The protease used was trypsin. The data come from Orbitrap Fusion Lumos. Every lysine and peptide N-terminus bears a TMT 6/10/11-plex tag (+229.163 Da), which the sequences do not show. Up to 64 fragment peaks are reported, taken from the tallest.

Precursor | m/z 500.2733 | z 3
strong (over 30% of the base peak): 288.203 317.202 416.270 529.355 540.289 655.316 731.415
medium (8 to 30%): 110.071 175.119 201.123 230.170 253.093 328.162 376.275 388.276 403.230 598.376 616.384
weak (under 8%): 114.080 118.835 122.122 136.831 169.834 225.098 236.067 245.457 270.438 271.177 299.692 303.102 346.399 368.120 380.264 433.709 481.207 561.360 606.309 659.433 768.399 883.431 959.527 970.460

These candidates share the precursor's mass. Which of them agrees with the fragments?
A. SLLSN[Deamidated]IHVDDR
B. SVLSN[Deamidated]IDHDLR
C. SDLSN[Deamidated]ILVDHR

B fits best.

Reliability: very high
Matched peaks: 288.20: y2; 731.42: b5; 416.27: b2; 540.29: y4; 655.32: y5; 317.20: b1; 529.36: b3; 175.12: y1; 230.17: cleaved tag; 110.07: imm(H); 253.09: int(DH); 403.23: y3; 598.38: b4-H2O; 616.38: b4; 388.28: a2; 328.16: y5++; 201.12: int(LS); 970.46: y8; 768.40: y6; 883.43: y7; 368.12: int(DHD); 959.53: b7; 225.10: int(DH-CO); 606.31: b9++; 271.18: y2-NH3; 481.21: int(N[Deamidated]IDH)